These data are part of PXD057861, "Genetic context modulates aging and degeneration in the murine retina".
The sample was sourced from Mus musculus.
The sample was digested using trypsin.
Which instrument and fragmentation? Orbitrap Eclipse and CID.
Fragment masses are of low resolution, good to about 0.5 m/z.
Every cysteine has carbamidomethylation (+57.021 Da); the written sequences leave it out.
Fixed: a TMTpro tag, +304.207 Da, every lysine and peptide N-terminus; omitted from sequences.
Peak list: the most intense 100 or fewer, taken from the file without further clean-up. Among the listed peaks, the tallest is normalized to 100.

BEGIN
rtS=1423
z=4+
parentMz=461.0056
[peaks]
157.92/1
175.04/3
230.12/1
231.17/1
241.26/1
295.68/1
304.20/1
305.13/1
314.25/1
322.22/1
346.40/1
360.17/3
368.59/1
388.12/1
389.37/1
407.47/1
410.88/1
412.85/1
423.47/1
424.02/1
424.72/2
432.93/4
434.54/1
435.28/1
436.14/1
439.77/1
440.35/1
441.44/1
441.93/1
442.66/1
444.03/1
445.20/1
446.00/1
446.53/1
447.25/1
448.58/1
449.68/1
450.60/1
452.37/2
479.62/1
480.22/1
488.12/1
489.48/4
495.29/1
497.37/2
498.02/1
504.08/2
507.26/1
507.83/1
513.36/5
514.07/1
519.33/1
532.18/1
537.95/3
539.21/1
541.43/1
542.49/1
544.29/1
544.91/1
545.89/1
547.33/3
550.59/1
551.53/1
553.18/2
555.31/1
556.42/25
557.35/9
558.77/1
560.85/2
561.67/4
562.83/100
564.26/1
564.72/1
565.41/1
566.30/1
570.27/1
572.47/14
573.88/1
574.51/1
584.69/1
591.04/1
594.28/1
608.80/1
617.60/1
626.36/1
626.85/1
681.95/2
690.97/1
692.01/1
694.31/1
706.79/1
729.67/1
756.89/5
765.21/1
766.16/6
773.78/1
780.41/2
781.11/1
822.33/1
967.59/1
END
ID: EREEEEQKR, probability 50%; EQEREEKER, probability 45%
More than one sequence is compatible with the scan.
Neutral mass: 1839.993 Da
Marked peaks for the first candidate: 175.04 -> y1; 360.17 -> b3²⁺; 424.72 -> b4²⁺; 432.93 -> y4²⁺; 489.48 -> b5²⁺; 497.37 -> y5²⁺; 556.42 -> b8³⁺; 561.67 -> y6²⁺; 572.47 -> b2-H2O